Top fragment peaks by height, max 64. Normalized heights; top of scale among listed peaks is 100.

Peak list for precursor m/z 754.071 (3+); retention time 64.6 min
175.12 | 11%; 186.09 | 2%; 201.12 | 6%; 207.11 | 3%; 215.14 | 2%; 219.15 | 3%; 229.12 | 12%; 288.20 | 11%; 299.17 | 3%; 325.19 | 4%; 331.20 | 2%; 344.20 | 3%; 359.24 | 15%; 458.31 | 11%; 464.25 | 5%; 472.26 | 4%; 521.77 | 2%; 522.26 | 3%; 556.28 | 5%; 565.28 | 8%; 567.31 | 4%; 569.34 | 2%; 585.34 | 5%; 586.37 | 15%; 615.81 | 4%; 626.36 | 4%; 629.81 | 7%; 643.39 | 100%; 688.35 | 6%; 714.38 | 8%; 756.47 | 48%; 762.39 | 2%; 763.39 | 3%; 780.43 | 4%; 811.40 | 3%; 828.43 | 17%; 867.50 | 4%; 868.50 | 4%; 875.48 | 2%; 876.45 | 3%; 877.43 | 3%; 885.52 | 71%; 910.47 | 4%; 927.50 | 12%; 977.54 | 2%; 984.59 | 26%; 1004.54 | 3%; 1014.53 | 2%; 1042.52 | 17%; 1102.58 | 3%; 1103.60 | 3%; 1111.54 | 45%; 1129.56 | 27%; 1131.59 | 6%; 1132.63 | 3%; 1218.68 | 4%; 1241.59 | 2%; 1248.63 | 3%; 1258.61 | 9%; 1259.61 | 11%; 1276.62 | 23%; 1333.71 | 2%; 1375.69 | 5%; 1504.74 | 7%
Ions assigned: y1 +R 175.12 | y2 +L 288.20 | y3 +A 359.24 | y4 +V 458.31 | y5 +Q 586.37 | y6 +G 643.39 | y7 +L 756.47 | y8 +E 885.52 | y9 +V 984.59 | y11 +SF 1218.68 | y12 +D 1333.71 | b3 +FPV 344.20 | b4 +Q 472.26 | b5 +L 585.34 | b6 +E 714.38 | b7 +N 828.43 | b8 +V 927.50 | b9 +D 1042.52 | b10 +S 1129.56 | b11 +F 1276.62 | b12 +V 1375.69 | b13 +E 1504.74 | y5-NH3 569.34 | y6-NH3 626.36 | y8-H2O 867.50 | y8-NH3 868.50 | b7-NH3 811.40 | b8-NH3 910.47 | b10-H2O 1111.54 | b11-H2O 1258.61 | b11-NH3 1259.61 | a9 1014.53 | a11 1248.63 | internal GQ 186.09 | internal VE-CO 201.12 | internal VE 229.12 | internal LGQ 299.17 | internal PVQ 325.19 | internal PVQLE 567.31
Candidate: FPVQLENVDSFVELGQVALR
Conf.: fairly high
Next best: PFVQLENVDSFVELGQVALR (very low)
PTMs: none; Elemental formula: C103H162N26O31; Backbone bonds with an ion: 17 of 19; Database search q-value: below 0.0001; Neutral mass: 2259.191 Da

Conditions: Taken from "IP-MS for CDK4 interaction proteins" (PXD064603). Sample: Homo sapiens. HEK-293T cells transfected with Flag-CDK4 or Flag empty vector for 48 h, NP-40 lysis, Flag M2-agarose immunoprecipitation, SDS-PAGE, in-gel digestion; Orbitrap Fusion Lumos LC-MS/MS. Sample conditions: strain: HEK-293T; material: cells; genotype: Flag empty vector; treatment: anti-Flag immunoprecipitation; time: 48 h after transfection; extract: Flag M2-agarose pull-down, SDS-PAGE. The proteins were cleaved with trypsin. Run on Orbitrap Fusion Lumos, fragmented with HCD.